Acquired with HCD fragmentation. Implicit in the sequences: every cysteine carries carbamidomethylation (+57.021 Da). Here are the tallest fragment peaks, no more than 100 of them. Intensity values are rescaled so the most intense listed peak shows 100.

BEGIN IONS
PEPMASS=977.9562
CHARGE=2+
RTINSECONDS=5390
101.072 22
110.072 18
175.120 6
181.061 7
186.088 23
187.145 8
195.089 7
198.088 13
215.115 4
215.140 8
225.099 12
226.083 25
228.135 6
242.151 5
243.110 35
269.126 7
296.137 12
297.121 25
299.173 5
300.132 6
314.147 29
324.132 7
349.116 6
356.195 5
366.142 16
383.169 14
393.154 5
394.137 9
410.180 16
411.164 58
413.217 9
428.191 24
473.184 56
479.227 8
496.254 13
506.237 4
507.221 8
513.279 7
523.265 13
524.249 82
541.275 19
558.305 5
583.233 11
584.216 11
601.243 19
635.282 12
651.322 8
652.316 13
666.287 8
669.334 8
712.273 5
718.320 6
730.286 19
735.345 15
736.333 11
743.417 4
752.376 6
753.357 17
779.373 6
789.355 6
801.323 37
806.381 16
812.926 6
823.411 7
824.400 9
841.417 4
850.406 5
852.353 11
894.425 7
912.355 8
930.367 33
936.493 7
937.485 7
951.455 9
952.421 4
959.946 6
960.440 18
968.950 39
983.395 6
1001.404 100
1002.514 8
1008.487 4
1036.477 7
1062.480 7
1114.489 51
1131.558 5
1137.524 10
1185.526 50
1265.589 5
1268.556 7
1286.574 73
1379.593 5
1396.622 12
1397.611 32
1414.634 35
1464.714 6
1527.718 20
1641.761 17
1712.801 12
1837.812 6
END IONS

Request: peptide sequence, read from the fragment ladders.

The precursor is at m/z 977.9562, its charge is 2+, and its neutral mass is 1953.898 Da.

Stepping through the y ions from the C-terminus, beginning from water plus a proton (19.018):
y(n) 473.184: +454.166 = unidentified residues
y(n) 601.243: +128.059 = Q
y(n) 730.286: +129.043 = E
y(n) 801.323: +71.037 = A
y(n) 930.367: +129.044 = E
y(n) 1001.404: +71.037 = A
y(n) 1114.489: +113.085 = L/I
y(n) 1185.526: +71.037 = A
y(n) 1286.574: +101.048 = T
y(n) 1414.634: +128.060 = Q
y(n) 1527.718: +113.084 = L/I
y(n) 1641.761: +114.043 = N
y(n) 1712.801: +71.040 = A
Step from the last y ion to MH+: 242.10 = perhaps N + Q (order unknown)

We read the b series from the N-terminus, starting from a proton (1.007):
b2 243.110: +242.103 = perhaps N + Q (order unknown)
b3 314.147: +71.037 = A
b4 428.191: +114.044 = N
b5 541.275: +113.084 = L/I
b6 669.334: +128.059 = Q
b8 841.417: +172.083 = perhaps A + T (order unknown)

Putting the steps together: {242.103}ANLQTALAEAEQ{454.166}. This is not a full sequence. L is written for L/I.

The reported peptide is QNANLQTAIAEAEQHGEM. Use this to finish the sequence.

242.103: QN, 242.102 by calculation
454.166: HGEM, 454.163 by calculation
Its calculated mass is 1953.885 Da, and the precursor gives 1953.898.

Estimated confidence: 0.99
Assignments: y_9 1001.404, b_5-NH3 524.249, y_12 1286.574, b_4-NH3 411.164, y_4 473.184, y_10 1114.489, y_11 1185.526, p-H2O++ 968.950, y_7 801.323, b_2 243.110, y_13 1414.634, y_8 930.367, y_13-NH3 1397.611, b_3 314.147, b_3-NH3 297.121, b_2-NH3 226.083, b_4 428.191, internal NA 186.088, a_1 101.072, y_14 1527.718, y_6 730.286, b_5 541.275, y_5 601.243, H immonium 110.072, b_7-NH3 753.357, y_15 1641.761, b_4-H2O 410.180, b_5-H2O 523.265, b_2-H2O 225.099, y_12-NH3++ 635.282, y_13-H2O 1396.622, b_3-H2O 296.137, y_16 1712.801, y_5-NH3 584.216, y_5-H2O 583.233, b_8-NH3 824.400, internal NANL 413.217, b_6-H2O 651.322, b_6 669.334, y_8-H2O 912.355, b_8-H2O 823.411, y_12-H2O 1268.556, b_9-H2O 936.493, b_9-NH3 937.485, a_5 513.279, internal HG 195.089, internal HGE 324.132, b_17-H2O++ 894.425, internal NL 228.135, b_7-H2O 752.376, internal NAN 300.132, y_9-H2O 983.395, b_14-H2O 1464.714, y_6-H2O 712.273, internal NLQ 356.195, internal LQ 242.151, internal ANL 299.173, b_8 841.417, a_2 215.115